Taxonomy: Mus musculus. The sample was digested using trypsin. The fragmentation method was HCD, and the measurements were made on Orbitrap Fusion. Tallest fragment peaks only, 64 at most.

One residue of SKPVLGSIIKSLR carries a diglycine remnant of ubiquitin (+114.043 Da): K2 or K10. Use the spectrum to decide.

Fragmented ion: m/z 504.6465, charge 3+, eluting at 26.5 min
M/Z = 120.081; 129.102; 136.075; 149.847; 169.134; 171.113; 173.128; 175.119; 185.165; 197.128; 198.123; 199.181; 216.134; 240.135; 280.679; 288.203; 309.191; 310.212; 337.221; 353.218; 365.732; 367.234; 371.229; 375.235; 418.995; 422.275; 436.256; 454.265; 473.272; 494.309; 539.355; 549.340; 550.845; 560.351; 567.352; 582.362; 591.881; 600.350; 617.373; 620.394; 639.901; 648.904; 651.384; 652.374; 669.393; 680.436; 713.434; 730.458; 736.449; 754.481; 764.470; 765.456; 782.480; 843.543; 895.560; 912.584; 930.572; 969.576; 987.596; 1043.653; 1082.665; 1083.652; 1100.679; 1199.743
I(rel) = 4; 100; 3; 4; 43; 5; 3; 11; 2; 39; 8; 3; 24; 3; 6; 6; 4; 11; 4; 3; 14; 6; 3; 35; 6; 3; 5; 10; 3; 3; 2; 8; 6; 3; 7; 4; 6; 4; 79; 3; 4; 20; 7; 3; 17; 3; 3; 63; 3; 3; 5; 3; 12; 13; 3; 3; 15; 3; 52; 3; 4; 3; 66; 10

The modification lies on K10, hence SKPVLGSIIK(+114.04)SLR. Putting the modification on K10 matches y4 at 617.373, y5 at 730.458 and y9 at 1100.679; putting it on K2 does not.

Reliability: 95%
Interpreted peaks: 617.37 -> y4, 1100.68 -> y9, 730.46 -> y5, 987.60 -> y8, 169.13 -> internal PV-CO, 197.13 -> internal PV, 375.24 -> y3, 216.13 -> b2, 648.90 -> y11++, 669.39 -> b7, 930.57 -> y7, 365.73 -> y5++, 843.54 -> y6, 782.48 -> b8, 310.21 -> internal PVL, 175.12 -> y1, 454.27 -> internal PVLGS, 1199.74 -> y10, 198.12 -> b2-H2O, 651.38 -> b7-H2O, 567.35 -> internal PVLGSI, 288.20 -> y2, 367.23 -> internal PVLG, 550.85 -> y9++, 764.47 -> b8-H2O, 171.11 -> internal LG, 309.19 -> y4++, 600.35 -> y4-NH3, 1082.67 -> y9-H2O, 582.36 -> b6, 639.90 -> y11-H2O++, 560.35 -> b10-H2O++, 765.46 -> b8-NH3, 1083.65 -> y9-NH3, 969.58 -> y8-H2O, 371.23 -> internal LGSI, 895.56 -> b9, 422.28 -> y6++, 713.43 -> y5-NH3, 754.48 -> a8